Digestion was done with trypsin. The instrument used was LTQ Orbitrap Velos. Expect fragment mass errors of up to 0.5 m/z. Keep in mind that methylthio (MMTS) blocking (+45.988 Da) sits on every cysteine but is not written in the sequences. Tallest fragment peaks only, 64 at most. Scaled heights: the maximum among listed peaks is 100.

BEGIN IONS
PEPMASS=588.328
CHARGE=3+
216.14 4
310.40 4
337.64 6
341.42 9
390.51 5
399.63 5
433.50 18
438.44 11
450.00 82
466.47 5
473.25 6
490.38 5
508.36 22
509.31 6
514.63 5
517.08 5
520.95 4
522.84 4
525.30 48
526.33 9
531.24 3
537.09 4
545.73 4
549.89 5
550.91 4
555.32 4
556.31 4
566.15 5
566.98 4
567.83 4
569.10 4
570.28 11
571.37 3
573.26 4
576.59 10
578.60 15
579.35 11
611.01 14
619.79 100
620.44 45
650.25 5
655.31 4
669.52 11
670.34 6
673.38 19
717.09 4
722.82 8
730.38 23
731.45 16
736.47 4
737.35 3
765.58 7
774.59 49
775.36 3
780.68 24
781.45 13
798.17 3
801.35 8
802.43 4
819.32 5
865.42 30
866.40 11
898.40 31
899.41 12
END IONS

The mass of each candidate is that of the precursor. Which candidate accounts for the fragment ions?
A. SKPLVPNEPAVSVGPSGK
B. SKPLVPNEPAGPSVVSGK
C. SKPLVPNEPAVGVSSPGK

Option: B; peptide: SKPLVPNEPAGPSVVSGK. Counting the matched b and y ions gives 17 for A, 21 for B and 18 for C.

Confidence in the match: 0.99
Identified fragments:
673.38  y7
730.38  y8
801.35  y9
898.40  y10
450.00  y10 2+
619.79  y13 2+
669.52  y14 2+
774.59  y16 2+
216.14  b2
525.30  b5
736.47  b7
865.42  b8
433.50  b8 2+
545.73  b11 2+
780.68  b16 2+
655.31  y7-H2O
611.01  y13-H2O 2+
508.36  b10-H2O 2+ or b5-NH3
526.33  b5 isotope
802.43  y9 isotope
866.40  b8 isotope
899.41  y10 isotope